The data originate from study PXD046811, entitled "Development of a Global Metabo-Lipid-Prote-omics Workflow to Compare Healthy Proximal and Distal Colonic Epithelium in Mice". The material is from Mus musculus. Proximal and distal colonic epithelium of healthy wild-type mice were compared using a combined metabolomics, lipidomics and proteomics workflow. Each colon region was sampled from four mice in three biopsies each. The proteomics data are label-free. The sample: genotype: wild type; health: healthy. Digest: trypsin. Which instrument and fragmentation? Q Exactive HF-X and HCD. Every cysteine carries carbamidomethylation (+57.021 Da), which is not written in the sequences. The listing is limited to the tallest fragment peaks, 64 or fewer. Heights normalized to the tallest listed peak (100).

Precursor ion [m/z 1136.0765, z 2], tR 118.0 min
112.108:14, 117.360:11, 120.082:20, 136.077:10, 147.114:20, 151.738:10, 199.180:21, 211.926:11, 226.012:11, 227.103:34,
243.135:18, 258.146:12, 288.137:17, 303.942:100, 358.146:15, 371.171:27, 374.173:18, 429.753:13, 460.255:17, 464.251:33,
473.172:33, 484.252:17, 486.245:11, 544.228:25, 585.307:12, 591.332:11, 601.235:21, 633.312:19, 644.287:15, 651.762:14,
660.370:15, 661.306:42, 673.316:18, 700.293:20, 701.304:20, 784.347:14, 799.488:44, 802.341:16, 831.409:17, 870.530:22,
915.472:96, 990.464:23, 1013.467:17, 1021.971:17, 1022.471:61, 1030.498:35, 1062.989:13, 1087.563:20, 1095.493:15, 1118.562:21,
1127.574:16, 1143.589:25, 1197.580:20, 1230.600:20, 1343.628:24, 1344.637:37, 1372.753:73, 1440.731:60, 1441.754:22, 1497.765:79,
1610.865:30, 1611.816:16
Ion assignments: y1 +K = 147.11, y4 +NAQ = 460.26, y8 = 915.47, y9 +D = 1030.50, y10 +I = 1143.59, y11 +S = 1230.60, y13 +PL = 1440.73, y14 +G = 1497.77, y15 +L = 1610.87, b2 +EL = 243.14, b3 +M = 374.17, b6 +MGV = 661.31, b8 +LG = 831.41, y2-NH3 = 258.15, y9-NH3 = 1013.47, b5-H2O = 544.23, a6 = 633.31, precursor-NH3 2+ = 1127.57, internal MGV = 288.14
Call: ELMMGVLGPLSIDPNMLNAQK - 90%
Modifications: none; Chemical formula: C98H167N25O30S3; Calculated mass: 2270.1473 Da; Precursor error: -3.9 ppm; Explained intensity: 37%; Bonds covered: 11 of 20; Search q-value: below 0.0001; Protein: Actin cross-linking family 7 (Macf1, B1ARU4); Taxon: Mus musculus; Neutral mass: 2270.138 Da